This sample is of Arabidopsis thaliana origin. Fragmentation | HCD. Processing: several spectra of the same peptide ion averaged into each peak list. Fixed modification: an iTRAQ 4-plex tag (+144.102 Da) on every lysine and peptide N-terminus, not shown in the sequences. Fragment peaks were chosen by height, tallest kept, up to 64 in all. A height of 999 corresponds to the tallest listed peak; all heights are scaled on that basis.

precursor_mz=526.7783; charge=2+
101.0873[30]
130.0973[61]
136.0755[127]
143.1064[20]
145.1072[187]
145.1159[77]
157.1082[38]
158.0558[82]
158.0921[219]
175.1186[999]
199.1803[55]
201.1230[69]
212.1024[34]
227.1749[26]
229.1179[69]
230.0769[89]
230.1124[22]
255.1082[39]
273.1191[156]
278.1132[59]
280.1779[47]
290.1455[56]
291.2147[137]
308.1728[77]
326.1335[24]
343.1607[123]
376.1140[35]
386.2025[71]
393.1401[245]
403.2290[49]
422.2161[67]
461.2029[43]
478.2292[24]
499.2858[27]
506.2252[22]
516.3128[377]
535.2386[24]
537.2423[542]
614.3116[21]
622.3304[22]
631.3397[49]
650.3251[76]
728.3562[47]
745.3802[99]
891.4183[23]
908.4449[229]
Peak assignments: 175.1186 (y1+ +R); 290.1455 (y2+ +D); 403.2290 (y3+ +L); 516.3128 (y4+ +L); 631.3397 (y5+ +D); 745.3802 (y6+ +N); 308.1728 (b1+ +Y); 422.2161 (b2+ +N); 537.2423 (b3+ +D); 650.3251 (b4+ +L); 157.1082 (y1-H2O+); 158.0921 (y1-NH3+); 273.1191 (y2-NH3+); 386.2025 (y3-NH3+); 499.2858 (y4-NH3+); 614.3116 (y5-NH3+); 728.3562 (y6-NH3+); 280.1779 (a1+); 622.3304 (a4+); 199.1803 (internal LL-CO); 201.1230 (internal DL-CO); 227.1749 (internal LL); 229.1179 (internal DL); 230.0769 (internal ND); 343.1607 (internal NDL); 136.0755 (Y immonium); 145.1072 (intact tag)
Possible identities:
1. YNDLLDR 99%
Monoisotopic mass: 1051.5420 Da; Bond coverage: 6 of 6; From protein: Photosystem I P700 chlorophyll a apoprotein A1 (psaA, P56766); Taxon: Arabidopsis thaliana; Residues whose order the peaks leave open: none